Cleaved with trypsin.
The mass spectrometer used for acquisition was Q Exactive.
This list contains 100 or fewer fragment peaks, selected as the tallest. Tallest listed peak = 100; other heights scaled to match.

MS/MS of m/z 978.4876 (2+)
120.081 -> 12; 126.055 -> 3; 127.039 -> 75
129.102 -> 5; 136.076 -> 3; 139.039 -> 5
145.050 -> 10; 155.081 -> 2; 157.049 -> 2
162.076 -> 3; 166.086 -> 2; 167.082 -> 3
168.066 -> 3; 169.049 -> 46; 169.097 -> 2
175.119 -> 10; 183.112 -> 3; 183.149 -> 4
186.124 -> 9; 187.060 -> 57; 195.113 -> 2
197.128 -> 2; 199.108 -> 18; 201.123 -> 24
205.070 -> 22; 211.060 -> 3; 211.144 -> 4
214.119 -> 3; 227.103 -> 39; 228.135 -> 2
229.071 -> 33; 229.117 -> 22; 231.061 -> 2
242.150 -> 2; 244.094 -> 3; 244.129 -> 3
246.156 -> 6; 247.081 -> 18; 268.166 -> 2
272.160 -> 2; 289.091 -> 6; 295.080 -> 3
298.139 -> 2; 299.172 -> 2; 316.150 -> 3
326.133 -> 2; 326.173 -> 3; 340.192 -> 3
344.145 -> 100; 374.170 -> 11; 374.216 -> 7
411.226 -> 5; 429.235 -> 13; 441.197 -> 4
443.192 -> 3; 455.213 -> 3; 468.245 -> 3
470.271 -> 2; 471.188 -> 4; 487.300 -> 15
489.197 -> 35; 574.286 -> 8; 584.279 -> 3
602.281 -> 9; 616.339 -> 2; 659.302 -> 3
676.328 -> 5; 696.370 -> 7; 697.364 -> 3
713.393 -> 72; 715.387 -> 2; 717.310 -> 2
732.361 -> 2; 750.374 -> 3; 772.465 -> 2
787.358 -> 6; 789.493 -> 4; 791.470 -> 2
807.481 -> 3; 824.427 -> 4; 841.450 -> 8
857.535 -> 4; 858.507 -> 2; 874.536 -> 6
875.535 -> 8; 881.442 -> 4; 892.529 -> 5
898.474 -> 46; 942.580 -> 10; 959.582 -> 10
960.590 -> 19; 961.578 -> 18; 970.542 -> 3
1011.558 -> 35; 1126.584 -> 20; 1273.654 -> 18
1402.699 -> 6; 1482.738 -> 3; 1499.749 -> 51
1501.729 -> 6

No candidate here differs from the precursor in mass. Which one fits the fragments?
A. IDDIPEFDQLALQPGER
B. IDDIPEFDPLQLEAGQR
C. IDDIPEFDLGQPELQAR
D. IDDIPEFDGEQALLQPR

Final answer: C, IDDIPEFDLGQPELQAR. Series b and y, matched ions: 9 for A, 9 for B, 16 for C and 9 for D.

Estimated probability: 99%
Assigned peaks:
175.119 y1
246.156 y2
374.216 y3
487.300 y4
616.339 y5
713.393 y6
841.450 y7
898.474 y8
1011.558 y9
1126.584 y10
1273.654 y11
1402.699 y12
1499.749 y13
750.374 y13++
229.117 b2
344.145 b3
470.271 y4-NH3
696.370 y6-NH3
824.427 y7-NH3
881.442 y8-NH3
326.133 b3-H2O
201.123 a2
316.150 a3
183.149 internal IP-CO
199.108 internal PE-CO
211.144 internal IP
227.103 internal PE
231.061 internal DD
242.150 internal LQ
299.172 internal LGQ
326.173 internal DIP
374.170 internal PEF
441.197 internal DDIP
455.213 internal DIPE
468.245 internal QPEL
489.197 internal PEFD
602.281 internal PEFDL
659.302 internal PEFDLG
120.081 imm. F